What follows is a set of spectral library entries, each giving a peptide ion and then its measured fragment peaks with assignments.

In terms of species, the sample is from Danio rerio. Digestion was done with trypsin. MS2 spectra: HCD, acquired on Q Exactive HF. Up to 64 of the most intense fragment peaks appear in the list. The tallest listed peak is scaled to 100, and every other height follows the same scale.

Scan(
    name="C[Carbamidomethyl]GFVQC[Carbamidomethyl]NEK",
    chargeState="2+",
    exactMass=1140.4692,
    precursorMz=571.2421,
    masses=np.array([110.072,111.056,120.081,127.051,129.103,130.087,133.044,141.066,145.097,147.113,157.097,167.082,175.121,185.093,185.165,186.124,201.124,212.140,218.060,240.135,251.150,256.167,260.197,267.109,284.161,347.229,350.219,365.129,396.226,397.247,476.273,479.263,481.253,509.764,518.263,528.204,534.311,550.229,566.305,575.776,605.317,619.323,623.820,628.971,629.306,661.253,678.288,681.333,745.855,754.300,776.382,777.362,798.326,809.901,810.402,833.402,867.391,874.425,924.422,958.338,961.498,966.456,981.457,1018.521]),
    heights=np.array([17,10,5,4,89,26,6,4,6,32,5,14,4,100,7,16,4,6,9,11,4,4,8,8,15,12,12,12,4,7,6,6,7,9,5,5,4,5,10,4,5,4,5,6,7,4,8,6,6,4,9,12,5,4,5,47,4,4,7,4,5,5,4,9]),
    label=["","","immonium F","","y1-H2O","y1-NH3","a1","","","y1","","","","","","","","","b2","","","","","y4-NH3^2+","","","","b3","","","","","","","","","","y4","","","","","","","","y5-NH3","y5","","","","","y6","","","","","","","y7","","","","y8",""]
)
Confidence: 0.99

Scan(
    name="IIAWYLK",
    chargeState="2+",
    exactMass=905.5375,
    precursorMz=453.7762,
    masses=np.array([110.072,120.081,129.103,130.087,136.076,140.778,141.066,147.113,157.134,159.092,175.087,175.119,185.129,189.156,190.843,199.181,201.124,214.118,218.150,227.175,228.134,230.130,240.134,242.188,245.045,249.161,258.124,260.197,298.213,301.426,301.460,312.465,332.193,334.156,341.094,350.151,371.210,421.187,423.262,445.279,506.285,534.275,534.798,536.073,572.376,591.352,609.344,626.867,680.378,684.911,685.425,758.454,793.461,810.447,867.259,895.544]),
    heights=np.array([5,25,39,14,7,3,3,23,13,7,6,4,9,3,3,97,5,3,3,22,5,4,8,4,3,6,38,29,3,6,3,3,17,4,3,4,6,40,28,10,4,10,4,3,9,5,16,4,100,10,5,5,32,4,3,3]),
    label=["","","y1-H2O","y1-NH3","immonium Y","","","y1","int IA-CO","immonium W","","","int IA","","","a2","","","","b2","","int AW-CO","","y2-H2O","","","int AW","y2","b3","","","","","","","int WY","int IAW","int AWY","y3","","","int IAWY","","","","","y4","","y5","","","","y6","","",""]
)
Confidence: 0.99

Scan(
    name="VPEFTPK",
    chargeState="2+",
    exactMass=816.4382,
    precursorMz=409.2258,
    masses=np.array([110.072,118.564,120.081,129.103,130.066,130.087,133.086,136.076,143.118,147.113,156.077,158.093,159.092,169.134,171.150,173.129,175.119,183.056,197.129,199.108,199.145,199.179,200.069,201.123,213.250,213.275,215.141,226.155,227.103,244.166,245.167,246.157,249.125,251.151,252.155,273.181,274.119,289.209,301.423,301.456,345.214,350.689,359.693,374.172,377.200,401.288,447.227,457.210,458.232,469.046,474.272,475.218,492.281,505.281,515.339,603.315,617.364,618.364,621.325,679.402,700.363,718.378]),
    heights=np.array([15,2,11,15,2,5,2,7,2,9,2,3,3,8,5,8,11,2,7,11,3,3,2,3,11,4,2,5,13,28,2,5,2,3,3,2,3,2,2,2,7,5,100,6,3,9,3,7,3,2,8,12,16,2,2,5,3,7,29,3,2,39]),
    label=["","","immonium F","y1-H2O","","y1-NH3","","","","y1","","","","a2","","","","","b2","int TP","","","","","","","","y2-H2O","int PE","y2","","","int FT","","","","","","","","y3","y6-H2O^2+","y6^2+","int PEF","","","","","","","y4-H2O","int PEFT","y4","","","y5-H2O","","","y5","","y6-H2O","y6"]
)
Confidence: 0.99

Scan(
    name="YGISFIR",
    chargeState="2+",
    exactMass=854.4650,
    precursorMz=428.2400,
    masses=np.array([110.071,116.521,119.050,120.081,127.673,129.102,136.076,143.118,148.075,169.133,175.119,193.098,199.177,201.124,221.092,288.138,301.444,354.076,410.254,419.727,435.268,470.339,522.304,536.734,562.983,635.391,648.790,692.412,712.322]),
    heights=np.array([4,5,8,17,4,8,100,8,5,10,19,8,6,5,13,9,15,6,32,7,7,6,48,5,5,27,5,68,5]),
    label=["","","","immonium F","","","immonium Y","","","","y1","a2","","int IS","b2","","","","","precursor-NH3^2+","y3","","y4","","","y5","","y6",""]
)
Confidence: 0.99

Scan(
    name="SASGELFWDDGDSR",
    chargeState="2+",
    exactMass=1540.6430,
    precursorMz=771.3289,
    masses=np.array([110.072,110.819,120.082,129.103,131.081,136.076,145.062,159.077,159.091,175.086,175.120,178.054,187.071,201.088,213.872,213.897,228.098,243.135,246.109,251.152,256.093,262.151,274.104,285.120,286.120,300.156,304.131,314.114,332.126,369.181,386.165,387.191,396.152,397.137,404.179,414.163,432.171,434.200,446.228,499.262,500.238,509.235,517.265,527.246,534.247,545.259,549.227,642.842,664.253,674.313,692.323,762.331,768.391,832.307,850.333,883.411,997.404,1046.475,1110.486,1209.553,1239.520,1291.667,1296.567,1383.586]),
    heights=np.array([10,4,9,8,18,6,5,22,5,4,9,4,6,5,5,10,5,6,10,5,4,55,31,8,7,6,4,4,6,4,4,13,5,4,5,24,15,27,4,4,4,4,6,15,4,9,47,5,52,8,4,6,6,4,100,4,97,6,45,11,7,4,12,14]),
    label=["","","immonium F","","a2","","int SG","b2","immonium W","","y1","","int GE","","","","b3-H2O","int EL","b3","","int SGE-H2O","y2","int SGE","b4-H2O","","int GEL","","","","","","int SGEL","","","a5","b5-H2O","b5","y4","","","","","a6","b6-H2O","","b6","y5","","y6","b7-H2O","b7","precursor-H2O^2+","","","y7","","y8","","y9","","y10","","y11","y12"]
)
Confidence: 0.99